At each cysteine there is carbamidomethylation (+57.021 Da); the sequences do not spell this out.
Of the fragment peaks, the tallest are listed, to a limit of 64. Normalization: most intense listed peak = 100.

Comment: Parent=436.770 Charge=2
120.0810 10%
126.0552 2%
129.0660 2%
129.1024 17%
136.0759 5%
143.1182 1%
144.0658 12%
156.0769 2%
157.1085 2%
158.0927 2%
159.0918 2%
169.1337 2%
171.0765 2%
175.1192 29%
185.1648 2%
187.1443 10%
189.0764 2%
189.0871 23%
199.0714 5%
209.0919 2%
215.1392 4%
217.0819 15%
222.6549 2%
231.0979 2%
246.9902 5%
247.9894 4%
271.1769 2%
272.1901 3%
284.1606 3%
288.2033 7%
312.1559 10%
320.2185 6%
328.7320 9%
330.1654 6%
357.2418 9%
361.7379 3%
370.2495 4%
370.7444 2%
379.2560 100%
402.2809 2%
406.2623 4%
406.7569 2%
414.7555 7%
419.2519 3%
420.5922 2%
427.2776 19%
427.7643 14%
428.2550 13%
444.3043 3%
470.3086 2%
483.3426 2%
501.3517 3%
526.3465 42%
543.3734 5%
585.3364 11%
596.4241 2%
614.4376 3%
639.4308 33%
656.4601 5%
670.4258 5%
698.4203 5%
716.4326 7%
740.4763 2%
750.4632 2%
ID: DTLVRLR, probability 0.99
Mods: none
Calculated monoisotopic mass: 871.5240 Da
Intensity explained: 76%
Cleavages seen: 6 of 6
Species: Trichoplusia ni
Measured neutral mass: 871.525 Da
Order taken from the database: none
Identified fragments: 157.1085: y1-H2O, 158.0927: y1-NH3, 175.1192: y1, 187.1443: TL-CO internal, 189.0871: a2, 199.0714: b2-H2O, 215.1392: TL internal, 217.0819: b2, 271.1769: y2-NH3, 272.1901: y4++, 288.2033: y2, 312.1559: b3-H2O, 320.2185: y5-NH3++, 328.7320: y5++, 330.1654: b3, 370.2495: y6-H2O++, 370.7444: y6-NH3++, 379.2560: y6++, 427.2776: y3-NH3, 427.7643: precursor-H2O++, 428.2550: precursor-NH3++, 444.3043: y3, 470.3086: TLVR internal, 526.3465: y4-NH3, 543.3734: y4, 585.3364: b5, 639.4308: y5-NH3, 656.4601: y5, 670.4258: a6, 698.4203: b6, 740.4763: y6-NH3

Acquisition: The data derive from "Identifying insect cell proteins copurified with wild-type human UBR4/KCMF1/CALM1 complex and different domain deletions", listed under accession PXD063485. The sample was sourced from Trichoplusia ni. Conditions of this sample: strain: High Five cells; material: purified recombinant human UBR4/KCMF1/CALM1 complex with copurified insect proteins; extract: HisTrap affinity and size-exclusion purification. Digestion: Asp-N. Data were collected with HCD fragmentation on Orbitrap Exploris 480.